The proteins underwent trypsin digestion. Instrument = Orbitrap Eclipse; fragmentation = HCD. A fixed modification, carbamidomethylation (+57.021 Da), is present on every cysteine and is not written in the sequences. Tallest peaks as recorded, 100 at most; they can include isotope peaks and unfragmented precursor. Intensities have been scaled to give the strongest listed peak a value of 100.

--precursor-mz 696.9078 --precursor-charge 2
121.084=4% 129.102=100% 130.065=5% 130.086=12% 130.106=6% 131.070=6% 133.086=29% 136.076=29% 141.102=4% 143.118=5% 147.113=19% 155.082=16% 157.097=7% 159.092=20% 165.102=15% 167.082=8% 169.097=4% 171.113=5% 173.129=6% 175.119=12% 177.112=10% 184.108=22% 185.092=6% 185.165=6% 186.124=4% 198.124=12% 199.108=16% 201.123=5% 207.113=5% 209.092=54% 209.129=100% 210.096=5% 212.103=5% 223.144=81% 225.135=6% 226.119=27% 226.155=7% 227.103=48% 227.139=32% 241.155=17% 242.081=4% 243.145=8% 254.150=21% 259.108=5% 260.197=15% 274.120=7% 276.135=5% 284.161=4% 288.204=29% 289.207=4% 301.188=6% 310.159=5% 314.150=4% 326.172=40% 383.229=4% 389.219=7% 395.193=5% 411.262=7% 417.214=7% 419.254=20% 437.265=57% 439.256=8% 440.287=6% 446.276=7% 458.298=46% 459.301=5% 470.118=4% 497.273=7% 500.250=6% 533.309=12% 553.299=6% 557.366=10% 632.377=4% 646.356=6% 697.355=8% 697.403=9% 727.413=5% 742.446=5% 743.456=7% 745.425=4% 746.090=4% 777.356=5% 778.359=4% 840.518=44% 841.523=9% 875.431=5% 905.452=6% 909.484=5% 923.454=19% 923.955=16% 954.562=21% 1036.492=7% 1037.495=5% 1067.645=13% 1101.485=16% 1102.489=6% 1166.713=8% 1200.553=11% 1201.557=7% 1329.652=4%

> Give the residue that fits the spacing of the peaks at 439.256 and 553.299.
The gap equals 114.043 and corresponds to asparagine (N), which has a residue mass of 114.043.

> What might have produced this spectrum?
PEVINPSVVPTLK (secure)

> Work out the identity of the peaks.
y1-H2O (129.102), y1-NH3 (130.086), y1-H2O 13C (130.106), y1 (147.113), a2 (199.108), b2-H2O (209.092), b2-H2O 13C (210.096), b2 (227.103), y2 (260.197), internal PSV (284.161), b3 (326.172), internal PSVV (383.229), a4 (411.262), b4 (439.256), y4-H2O (440.287), y4 (458.298), y4 13C (459.301), b5 (553.299), y5 (557.366), y8 (840.518), y8 13C (841.523), y9 (954.562), y10 (1067.645), y11 (1166.713)

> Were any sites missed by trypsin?
None present.